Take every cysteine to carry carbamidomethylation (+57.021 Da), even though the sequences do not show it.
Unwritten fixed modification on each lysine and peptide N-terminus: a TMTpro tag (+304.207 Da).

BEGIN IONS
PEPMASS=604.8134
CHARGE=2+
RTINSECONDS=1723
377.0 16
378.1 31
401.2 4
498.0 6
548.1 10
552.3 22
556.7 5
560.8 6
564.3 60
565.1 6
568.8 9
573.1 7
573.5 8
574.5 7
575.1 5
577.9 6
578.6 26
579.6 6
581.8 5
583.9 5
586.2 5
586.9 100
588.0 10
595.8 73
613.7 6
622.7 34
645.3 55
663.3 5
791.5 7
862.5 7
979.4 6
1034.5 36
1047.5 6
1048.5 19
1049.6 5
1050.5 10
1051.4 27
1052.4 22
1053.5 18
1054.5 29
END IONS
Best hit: GSDVQAGDR
Est. probability: 99%
PTMs: only the fixed ones
Chemical formula: C42[13C]7H82N14[15N]2O19
Share of listed intensity explained: 35%
Bonds covered: 5 of 8
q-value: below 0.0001
Protein: Molybdopterin molybdenumtransferase (KY5_3382c, A0A291Q9C8)
Protein's organism: Streptomyces formicae
Precursor neutral mass: 1207.612 Da
Residues the ladder does not order: G1-D3, G7-D8
Identified fragments: 595.8 precursor-H2O++; 564.3 b3; 645.3 y6; 1034.5 b8; 791.5 b5; 862.5 b6; 565.1 b3 M+1; 663.3 b4; 401.2 y4-NH3

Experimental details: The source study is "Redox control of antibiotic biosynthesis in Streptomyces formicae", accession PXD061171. The material is from Streptomyces formicae. The sample: material: whole-cell biomass; medium: SFM agar; time: 5 days growth. Enzymatic digestion was performed using trypsin. Tandem mass spectra were obtained on Orbitrap Eclipse by means of CID fragmentation. MS2 resolution: low (0.5 m/z tolerance).